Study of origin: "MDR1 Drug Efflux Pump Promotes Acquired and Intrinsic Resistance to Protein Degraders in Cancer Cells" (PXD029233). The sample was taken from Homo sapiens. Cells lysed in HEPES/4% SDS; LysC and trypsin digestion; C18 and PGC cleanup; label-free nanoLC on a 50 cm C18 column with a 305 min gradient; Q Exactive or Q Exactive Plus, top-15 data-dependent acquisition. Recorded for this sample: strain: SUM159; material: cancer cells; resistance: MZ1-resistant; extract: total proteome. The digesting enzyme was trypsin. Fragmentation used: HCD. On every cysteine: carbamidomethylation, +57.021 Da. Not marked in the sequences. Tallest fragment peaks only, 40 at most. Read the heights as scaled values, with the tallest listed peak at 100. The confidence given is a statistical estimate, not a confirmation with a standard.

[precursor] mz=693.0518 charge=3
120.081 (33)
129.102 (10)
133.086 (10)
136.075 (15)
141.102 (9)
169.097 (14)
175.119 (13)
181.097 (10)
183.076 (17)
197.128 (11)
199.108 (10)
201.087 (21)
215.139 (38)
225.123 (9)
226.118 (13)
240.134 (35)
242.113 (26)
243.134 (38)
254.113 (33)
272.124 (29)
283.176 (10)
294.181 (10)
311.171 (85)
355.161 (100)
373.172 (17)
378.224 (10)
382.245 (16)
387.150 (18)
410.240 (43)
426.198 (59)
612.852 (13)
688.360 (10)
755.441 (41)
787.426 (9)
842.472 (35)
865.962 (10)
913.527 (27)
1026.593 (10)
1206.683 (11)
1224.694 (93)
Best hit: (+42.01)-ASATAPAAAVPTLASPLEQLR
Match confidence: 0.90
Molecular formula: C91H153N25O30 | Calculated monoisotopic mass: 2076.1215 Da | Explained intensity: 79% | Protein match: Cyclin-D1-binding protein 1 (CCNDBP1, O95273) | Residues: 2-22 | Taxon: Homo sapiens | Neutral mass: 2076.134 Da | Order not shown by the fragments: A1-S2, A5-V10, P11-T12, L13-A14, P16-L20
Matched peaks: internal AP-28 = 141.10, internal AP = 169.10, y1 = 175.12, internal PT-18 = 181.10, b2-18 = 183.08, internal VP = 197.13, internal PT = 199.11, b2 = 201.09, internal TL = 215.14, internal LE-18 = 225.12, internal APA = 240.13, internal LE = 243.13, b3-18 = 254.11, b3 = 272.12, internal APAA = 311.17, b4-18 = 355.16, b4 = 373.17, y6^2 = 378.22, internal PAAAV = 410.24, b5-18 = 426.20, y11^2 = 612.85, y6 = 755.44, y7 = 842.47, y9 = 1026.59, y11-18 = 1206.68, y11 = 1224.69